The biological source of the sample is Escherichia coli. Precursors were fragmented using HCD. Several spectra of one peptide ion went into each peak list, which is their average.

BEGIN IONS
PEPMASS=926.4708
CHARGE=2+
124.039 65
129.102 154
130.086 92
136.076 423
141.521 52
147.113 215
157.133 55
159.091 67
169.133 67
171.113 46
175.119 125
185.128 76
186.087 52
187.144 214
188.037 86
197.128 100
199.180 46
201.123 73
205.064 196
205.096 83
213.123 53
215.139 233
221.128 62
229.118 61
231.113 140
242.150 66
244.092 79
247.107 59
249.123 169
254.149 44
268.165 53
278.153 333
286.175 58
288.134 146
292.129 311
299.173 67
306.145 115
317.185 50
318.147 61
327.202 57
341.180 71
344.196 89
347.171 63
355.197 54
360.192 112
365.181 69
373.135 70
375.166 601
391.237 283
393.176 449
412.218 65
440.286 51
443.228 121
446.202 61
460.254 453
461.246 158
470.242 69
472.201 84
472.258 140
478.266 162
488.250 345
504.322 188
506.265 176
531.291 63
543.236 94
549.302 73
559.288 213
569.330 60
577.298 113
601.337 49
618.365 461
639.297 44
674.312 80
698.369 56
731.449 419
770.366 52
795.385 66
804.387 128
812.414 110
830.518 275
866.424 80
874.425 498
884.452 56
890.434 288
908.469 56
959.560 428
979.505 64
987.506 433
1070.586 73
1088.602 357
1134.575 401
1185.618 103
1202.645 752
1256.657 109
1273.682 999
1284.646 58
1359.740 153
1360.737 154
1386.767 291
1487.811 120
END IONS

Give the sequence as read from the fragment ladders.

A precursor at m/z 926.4708 with charge 2+ means a neutral mass of 1850.927 Da.

y series from the C-terminal end, starting value H2O + H+ (19.018):
y1 147.113: +128.095 = K
y2 278.153: +131.040 = M
y3 391.237: +113.084 = L/I
y4 504.322: +113.085 = L/I
y5 618.365: +114.043 = N
y6 731.449: +113.084 = L/I
y7 830.518: +99.069 = V
y8 959.560: +129.042 = E
y9 1088.602: +129.042 = E
y10 1202.645: +114.043 = N
y11 1273.682: +71.037 = A
y12 1386.767: +113.085 = L/I
y13 1487.811: +101.044 = T
Gap between the last y ion and the whole peptide (MH+): 364.12 = a gap, not read here

Sequence with mass gaps: <gap 364.12>TLANEEVLNLLMK. Any L could be I.

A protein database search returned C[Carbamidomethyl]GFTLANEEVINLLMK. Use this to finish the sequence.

364.12: C[Carbamidomethyl]GF, 364.121 by calculation
The peptide's calculated mass is 1850.927 Da.

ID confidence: confident, 99%
Peak annotations: y1-H2O 129.102; y1-NH3 130.086; y1 147.113; int TLA-H2O 268.165; y2 278.153; int TLA 286.175; int GFT-H2O 288.134; int LAN 299.173; int GFT 306.145; int VIN 327.202; int NEE 373.135; y3 391.237; int VINL 440.286; int NEEV 472.201; int NLLM 472.258; y4 504.322; y5-NH3 601.337; y5 618.365; y6 731.449; y7 830.518; y8 959.560; y9-H2O 1070.586; y9 1088.602; y10-NH3 1185.618; y10 1202.645; y11-NH3 1256.657; y11 1273.682; y12 1386.767; y13 1487.811